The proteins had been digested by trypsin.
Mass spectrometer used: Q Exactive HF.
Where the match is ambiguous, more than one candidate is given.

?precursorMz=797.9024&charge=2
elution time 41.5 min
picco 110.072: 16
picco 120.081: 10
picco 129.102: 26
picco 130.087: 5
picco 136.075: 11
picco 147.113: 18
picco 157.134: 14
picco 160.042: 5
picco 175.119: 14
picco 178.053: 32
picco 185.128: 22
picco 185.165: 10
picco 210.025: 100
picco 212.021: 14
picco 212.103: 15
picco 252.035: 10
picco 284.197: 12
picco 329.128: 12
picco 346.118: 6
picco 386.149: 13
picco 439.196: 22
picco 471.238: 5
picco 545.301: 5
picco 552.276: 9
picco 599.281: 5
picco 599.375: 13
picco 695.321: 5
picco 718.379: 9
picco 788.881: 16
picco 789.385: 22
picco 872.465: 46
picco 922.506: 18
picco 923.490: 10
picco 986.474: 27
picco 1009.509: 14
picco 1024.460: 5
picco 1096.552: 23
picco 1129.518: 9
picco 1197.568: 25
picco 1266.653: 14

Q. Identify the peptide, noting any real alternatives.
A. C[+57.0215]PAGISHPMVGELAR
Confidence in the match: 90%
Next best: none close

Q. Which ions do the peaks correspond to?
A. 110.072: Imm-H; 175.119: y1; 329.128: b3; 386.149: b4; 545.301: y5; 788.881: precursor-H2O++; 789.385: precursor-NH3++; 872.465: y8; 1009.509: y9; 1096.552: y10; 1266.653: y12

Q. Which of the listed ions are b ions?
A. b3 and b4.

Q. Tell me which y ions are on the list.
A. y1, y5, y8, y9, y10 and y12.

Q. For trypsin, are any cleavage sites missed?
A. None present.

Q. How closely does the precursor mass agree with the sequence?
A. m/z (calc) = 797.8951; error = +9.2 ppm.